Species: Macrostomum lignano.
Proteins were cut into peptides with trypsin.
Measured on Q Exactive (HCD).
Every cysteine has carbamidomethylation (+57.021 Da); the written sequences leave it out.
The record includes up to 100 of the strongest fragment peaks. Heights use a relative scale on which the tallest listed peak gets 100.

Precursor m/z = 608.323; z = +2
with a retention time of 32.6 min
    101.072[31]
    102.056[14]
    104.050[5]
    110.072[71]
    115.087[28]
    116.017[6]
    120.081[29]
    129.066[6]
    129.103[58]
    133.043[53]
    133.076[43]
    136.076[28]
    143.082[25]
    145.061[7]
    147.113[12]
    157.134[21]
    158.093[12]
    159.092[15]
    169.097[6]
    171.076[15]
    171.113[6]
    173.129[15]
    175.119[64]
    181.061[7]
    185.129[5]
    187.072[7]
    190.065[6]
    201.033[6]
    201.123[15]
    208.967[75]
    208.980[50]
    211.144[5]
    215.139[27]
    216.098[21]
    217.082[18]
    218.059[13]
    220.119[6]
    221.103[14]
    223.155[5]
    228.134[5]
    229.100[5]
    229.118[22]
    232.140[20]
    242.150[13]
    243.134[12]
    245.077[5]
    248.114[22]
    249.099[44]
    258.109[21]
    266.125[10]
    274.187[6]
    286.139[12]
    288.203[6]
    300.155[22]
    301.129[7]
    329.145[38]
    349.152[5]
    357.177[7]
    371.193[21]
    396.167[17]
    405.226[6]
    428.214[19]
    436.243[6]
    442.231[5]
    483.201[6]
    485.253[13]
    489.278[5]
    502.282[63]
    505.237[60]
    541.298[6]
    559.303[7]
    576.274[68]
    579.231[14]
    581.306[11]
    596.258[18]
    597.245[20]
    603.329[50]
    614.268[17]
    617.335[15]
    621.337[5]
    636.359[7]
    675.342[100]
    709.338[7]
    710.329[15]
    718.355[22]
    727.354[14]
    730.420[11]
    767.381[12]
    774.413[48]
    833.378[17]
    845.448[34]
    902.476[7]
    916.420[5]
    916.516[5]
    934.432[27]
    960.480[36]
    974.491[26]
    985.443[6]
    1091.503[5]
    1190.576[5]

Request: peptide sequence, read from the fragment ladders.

For the precursor at m/z 608.323 in charge state 2+, the neutral mass is 1214.631 Da.

In the y series, reading runs from the C-terminus and begins at water plus a proton (19.018):
y1 175.119: +156.101 = R
y2 232.140: +57.021 = G
y? 505.237: +273.097 = possibly C(+57.02) + L/I, or S + W (order not shown)
y? 576.274: +71.037 = A
y? 675.342: +99.068 = V
y? 774.413: +99.071 = V
y? 845.448: +71.035 = A
y? 960.480: +115.032 = D
From the final y ion to the whole peptide (MH+): 255.16 = possibly R + V (order not shown)

b series read N-terminus first; origin at a proton (1.007):
b2 143.082: +142.075 = possibly A + A
b4 371.193: +228.111 = possibly D + L/I, or E + V, or M + P (order not shown)
b5 442.231: +71.038 = A
b6 541.298: +99.067 = V

b 143.082 plus y 960.480 differs from the neutral mass plus two protons by 113.08 = L/I

Partial sequence: {142.075}LDAVVA{273.097}GR. Leu and Ile weigh the same, so both are written L.

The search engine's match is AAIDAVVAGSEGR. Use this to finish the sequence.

Gap 142.075 -> AA (142.074)
Gap 273.097 -> GSE (273.096)
Its calculated mass is 1214.626 Da, and the precursor gives 1214.631.

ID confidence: very high
What each peak is:
m/z 175.119: y1
m/z 232.140: y2
m/z 505.237: y5
m/z 576.274: y6
m/z 675.342: y7
m/z 774.413: y8
m/z 845.448: y9
m/z 960.480: y10
m/z 143.082: b2
m/z 371.193: b4
m/z 442.231: b5
m/z 541.298: b6
m/z 158.093: y1-NH3
m/z 115.087: a2
m/z 216.098: int(AGS)
m/z 228.134: int(VAG)
m/z 286.139: int(DAV)
m/z 300.155: int(AID)
m/z 102.056: immonium E